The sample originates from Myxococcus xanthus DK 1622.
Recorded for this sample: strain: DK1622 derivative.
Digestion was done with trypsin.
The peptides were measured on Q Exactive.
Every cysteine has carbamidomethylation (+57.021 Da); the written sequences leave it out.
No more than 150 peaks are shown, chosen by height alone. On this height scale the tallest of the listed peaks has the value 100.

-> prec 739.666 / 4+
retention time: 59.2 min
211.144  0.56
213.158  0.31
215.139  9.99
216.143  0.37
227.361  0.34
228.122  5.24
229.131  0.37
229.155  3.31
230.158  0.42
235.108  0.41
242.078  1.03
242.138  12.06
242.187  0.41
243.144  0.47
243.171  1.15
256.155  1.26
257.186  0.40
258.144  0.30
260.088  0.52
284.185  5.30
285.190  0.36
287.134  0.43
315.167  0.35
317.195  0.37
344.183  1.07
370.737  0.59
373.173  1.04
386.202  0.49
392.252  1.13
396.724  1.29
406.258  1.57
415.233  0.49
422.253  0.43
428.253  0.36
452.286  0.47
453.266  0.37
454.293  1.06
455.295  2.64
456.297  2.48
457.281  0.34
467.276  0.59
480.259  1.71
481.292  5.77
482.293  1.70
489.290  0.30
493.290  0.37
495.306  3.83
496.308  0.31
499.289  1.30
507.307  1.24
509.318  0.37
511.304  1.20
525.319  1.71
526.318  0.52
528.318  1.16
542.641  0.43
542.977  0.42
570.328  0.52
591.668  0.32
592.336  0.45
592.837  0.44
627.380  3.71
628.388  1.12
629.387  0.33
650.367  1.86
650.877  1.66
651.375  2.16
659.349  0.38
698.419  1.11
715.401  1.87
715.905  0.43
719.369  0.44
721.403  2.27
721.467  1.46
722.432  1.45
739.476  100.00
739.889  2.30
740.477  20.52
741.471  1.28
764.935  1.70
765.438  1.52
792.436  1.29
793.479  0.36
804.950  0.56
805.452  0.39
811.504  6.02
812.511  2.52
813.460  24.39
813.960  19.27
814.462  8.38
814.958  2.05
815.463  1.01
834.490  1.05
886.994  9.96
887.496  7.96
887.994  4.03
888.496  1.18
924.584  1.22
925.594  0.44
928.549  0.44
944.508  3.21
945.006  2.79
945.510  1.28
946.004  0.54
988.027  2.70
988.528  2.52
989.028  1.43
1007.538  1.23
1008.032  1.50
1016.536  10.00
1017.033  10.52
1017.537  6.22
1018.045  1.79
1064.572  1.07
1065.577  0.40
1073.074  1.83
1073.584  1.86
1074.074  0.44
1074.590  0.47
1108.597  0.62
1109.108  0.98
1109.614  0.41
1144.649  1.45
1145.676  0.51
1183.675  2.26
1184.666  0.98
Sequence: LKASGAVLALGSDFPVERPNVLAGLYAAR
Certainty: 0.99
Elemental formula: C134H219N37O38
Calculated mass: 2954.6342 Da
Explained intensity: 46%
Bonds covered: 21 of 28
Protein match: Lipoprotein (MXAN_0659, Q1DEJ6)
Protein's organism: Myxococcus xanthus
Measured neutral mass: 2954.635 Da
Order taken from the database: L1-K2, A3-G5, P19-N20, G24-L25, A27-R29
Annotation:
m/z 317.195: y3
m/z 480.259: y4
m/z 650.367: y6
m/z 721.403: y7
m/z 834.490: y8
m/z 467.276: y9^2
m/z 1144.649: y11
m/z 650.877: y12^2
m/z 715.401: y13^2
m/z 764.935: y14^2
m/z 813.460: y15^2
m/z 542.641: y15^3
m/z 886.994: y16^2
m/z 591.668: y16^3
m/z 944.508: y17^2
m/z 988.027: y18^2
m/z 1016.536: y19^2
m/z 1073.074: y20^2
m/z 1108.597: y21^2
m/z 242.187: b2
m/z 457.281: b5
m/z 528.318: b6
m/z 627.380: b7
m/z 370.737: b8^2
m/z 811.504: b9
m/z 406.258: b9^2
m/z 924.584: b10
m/z 1183.675: b13
m/z 592.336: b13^2
m/z 229.131: y2-17
m/z 804.950: y15-17^2
m/z 1007.538: y19-18^2
m/z 1064.572: y20-17^2
m/z 454.293: b10-17^2
m/z 1109.108: b22-18^2
m/z 213.158: int(VL)
m/z 235.108: int(YA)
m/z 242.078: int(GSD-18)
m/z 258.144: int(LGS)
m/z 260.088: int(GSD)
m/z 287.134: int(ASGA)
m/z 315.167: int(SGAV)
m/z 373.173: int(LGSD)
m/z 542.977: y15^3 iso1
m/z 592.837: b13^2 iso1
m/z 628.388: b7 iso1
m/z 629.387: b7 iso2
m/z 651.375: y12^2 iso1
m/z 715.905: y13^2 iso1
m/z 765.438: y14^2 iso1
m/z 805.452: y15-17^2 iso1
m/z 812.511: b9 iso1
m/z 813.960: y15^2 iso1
m/z 814.462: y15^2 iso2
m/z 814.958: y15^2 iso3
m/z 887.496: y16^2 iso1
m/z 887.994: y16^2 iso2
m/z 888.496: y16^2 iso3
m/z 925.594: b10 iso1
m/z 945.006: y17^2 iso1
m/z 945.510: y17^2 iso2
m/z 946.004: y17^2 iso3
m/z 988.528: y18^2 iso1
m/z 989.028: y18^2 iso2
m/z 1008.032: y19-18^2 iso1
m/z 1017.033: y19^2 iso1
m/z 1017.537: y19^2 iso2
m/z 1018.045: y19^2 iso3
m/z 1073.584: y20^2 iso1
m/z 1109.614: b22-18^2 iso1